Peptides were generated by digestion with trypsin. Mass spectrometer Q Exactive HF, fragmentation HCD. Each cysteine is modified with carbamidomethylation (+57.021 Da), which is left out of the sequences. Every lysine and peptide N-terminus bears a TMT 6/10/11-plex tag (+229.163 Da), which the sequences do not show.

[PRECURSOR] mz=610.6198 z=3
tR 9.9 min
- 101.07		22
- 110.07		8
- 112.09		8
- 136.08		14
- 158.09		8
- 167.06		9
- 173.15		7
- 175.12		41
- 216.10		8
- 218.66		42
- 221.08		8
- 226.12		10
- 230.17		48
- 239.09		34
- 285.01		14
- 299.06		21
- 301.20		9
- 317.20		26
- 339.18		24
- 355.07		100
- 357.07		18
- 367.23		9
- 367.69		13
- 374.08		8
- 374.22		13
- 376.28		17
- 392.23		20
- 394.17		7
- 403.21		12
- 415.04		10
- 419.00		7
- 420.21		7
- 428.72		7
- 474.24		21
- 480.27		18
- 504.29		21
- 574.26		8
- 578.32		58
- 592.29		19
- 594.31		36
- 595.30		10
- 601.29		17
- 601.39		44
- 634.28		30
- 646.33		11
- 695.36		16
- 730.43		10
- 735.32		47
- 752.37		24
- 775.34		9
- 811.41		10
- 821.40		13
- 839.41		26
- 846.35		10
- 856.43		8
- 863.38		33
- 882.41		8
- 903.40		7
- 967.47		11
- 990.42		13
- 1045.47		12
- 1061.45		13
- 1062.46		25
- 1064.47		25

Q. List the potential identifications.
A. SYNTGSQQTCANNR (firm, 99%)

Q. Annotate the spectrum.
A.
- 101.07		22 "Q immonium"
- 110.07		8 "?"
- 112.09		8 "R-NH3 immonium"
- 136.08		14 "Y immonium"
- 158.09		8 "y1-NH3"
- 167.06		9 "?"
- 173.15		7 "?"
- 175.12		41 "y1"
- 216.10		8 "?"
- 218.66		42 "?"
- 221.08		8 "?"
- 226.12		10 "?"
- 230.17		48 "whole tag"
- 239.09		34 "?"
- 285.01		14 "?"
- 299.06		21 "?"
- 301.20		9 "?"
- 317.20		26 "b1"
- 339.18		24 "?"
- 355.07		100 "?"
- 357.07		18 "?"
- 367.23		9 "?"
- 367.69		13 "?"
- 374.08		8 "?"
- 374.22		13 "?"
- 376.28		17 "?"
- 392.23		20 "?"
- 394.17		7 "?"
- 403.21		12 "y3"
- 415.04		10 "?"
- 419.00		7 "?"
- 420.21		7 "?"
- 428.72		7 "?"
- 474.24		21 "y4"
- 480.27		18 "b2"
- 504.29		21 "?"
- 574.26		8 "?"
- 578.32		58 "?"
- 592.29		19 "?"
- 594.31		36 "b3"
- 595.30		10 "?"
- 601.29		17 "?"
- 601.39		44 "?"
- 634.28		30 "y5"
- 646.33		11 "?"
- 695.36		16 "b4"
- 730.43		10 "?"
- 735.32		47 "y6"
- 752.37		24 "b5"
- 775.34		9 "?"
- 811.41		10 "a6"
- 821.40		13 "b6-H2O"
- 839.41		26 "b6"
- 846.35		10 "y7-NH3"
- 856.43		8 "?"
- 863.38		33 "y7"
- 882.41		8 "?"
- 903.40		7 "?"
- 967.47		11 "b7"
- 990.42		13 "?"
- 1045.47		12 "?"
- 1061.45		13 "y9-NH3"
- 1062.46		25 "?"
- 1064.47		25 "?"

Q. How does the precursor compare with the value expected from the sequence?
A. m/z (calc) = 610.6181; error = +2.8 ppm.

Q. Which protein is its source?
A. Nidogen-1 (Nid1, P08460), residues 290 to 303 (shared; other genes: 1).

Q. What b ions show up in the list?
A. b1, b2, b3, b4, b5, b6 and b7.

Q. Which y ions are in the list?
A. y1, y3, y4, y5, y6 and y7.